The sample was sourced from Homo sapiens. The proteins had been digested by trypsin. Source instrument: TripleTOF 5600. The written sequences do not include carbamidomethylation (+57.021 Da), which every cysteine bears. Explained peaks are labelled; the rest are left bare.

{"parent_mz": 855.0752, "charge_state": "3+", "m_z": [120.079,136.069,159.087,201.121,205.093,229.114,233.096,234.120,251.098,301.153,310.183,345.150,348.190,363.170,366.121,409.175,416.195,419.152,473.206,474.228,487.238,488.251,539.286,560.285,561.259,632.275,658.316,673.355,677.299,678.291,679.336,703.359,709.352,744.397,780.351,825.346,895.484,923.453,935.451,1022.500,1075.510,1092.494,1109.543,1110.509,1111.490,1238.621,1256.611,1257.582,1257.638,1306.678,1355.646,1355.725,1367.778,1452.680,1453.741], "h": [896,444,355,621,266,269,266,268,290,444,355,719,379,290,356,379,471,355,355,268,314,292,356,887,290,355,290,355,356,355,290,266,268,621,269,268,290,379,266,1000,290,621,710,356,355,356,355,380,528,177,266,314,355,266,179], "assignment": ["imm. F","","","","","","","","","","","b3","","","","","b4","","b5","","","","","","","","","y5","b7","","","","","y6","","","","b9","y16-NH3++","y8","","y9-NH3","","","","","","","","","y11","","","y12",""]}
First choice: TGWAGGFFVSTPVFSYDAISYYK
Chance of being right: 90%
Molecular formula: C125H167N25O34 | Theoretical neutral mass: 2562.2107 Da | Residues whose order the peaks leave open: T1-W3, G6-F7, F8-V9, S10-T11, V13-S15, Y16-D17, I19-K23